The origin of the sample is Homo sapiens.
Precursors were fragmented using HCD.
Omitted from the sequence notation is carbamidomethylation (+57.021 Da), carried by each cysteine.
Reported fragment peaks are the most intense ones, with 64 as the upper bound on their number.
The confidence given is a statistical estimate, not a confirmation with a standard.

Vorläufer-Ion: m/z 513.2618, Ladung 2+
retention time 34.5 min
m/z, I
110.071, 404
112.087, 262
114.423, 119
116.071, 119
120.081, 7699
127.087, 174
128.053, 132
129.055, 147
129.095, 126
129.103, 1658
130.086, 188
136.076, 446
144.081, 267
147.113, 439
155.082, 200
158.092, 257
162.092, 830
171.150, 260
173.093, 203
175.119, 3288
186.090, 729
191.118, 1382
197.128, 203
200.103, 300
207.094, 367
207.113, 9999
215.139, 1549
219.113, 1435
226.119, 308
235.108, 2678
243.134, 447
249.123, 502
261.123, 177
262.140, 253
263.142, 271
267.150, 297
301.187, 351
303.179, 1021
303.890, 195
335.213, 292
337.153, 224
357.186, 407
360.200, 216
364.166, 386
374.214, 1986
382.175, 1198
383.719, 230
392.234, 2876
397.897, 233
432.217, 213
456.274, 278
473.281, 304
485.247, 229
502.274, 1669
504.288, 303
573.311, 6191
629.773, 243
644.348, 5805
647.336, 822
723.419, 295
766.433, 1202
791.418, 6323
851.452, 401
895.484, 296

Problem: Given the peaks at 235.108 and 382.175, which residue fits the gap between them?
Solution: A gap of 147.067 fits phenylalanine (F), residue mass 147.068.

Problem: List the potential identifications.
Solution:
#1 SFFAAQAGAR, secure, 99%

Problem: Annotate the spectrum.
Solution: a2 at 207.113; F immonium at 120.081; y8 at 791.418; y6 at 573.311; y7 at 644.348; y1 at 175.119; b2 at 235.108; y4 at 374.214; y5 at 502.274; int FA at 219.113; int FA-CO at 191.118; b3 at 382.175; y3 at 303.179; y4-NH3 at 357.186; b3-H2O at 364.166; int AQ at 200.103; R-NH3 immonium at 112.087; y1-NH3 at 158.092; y5-NH3 at 485.247

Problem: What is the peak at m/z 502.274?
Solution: The ion observed at m/z 502.274 is y5. It represents the last 5 residues (QAGAR), charge 1+.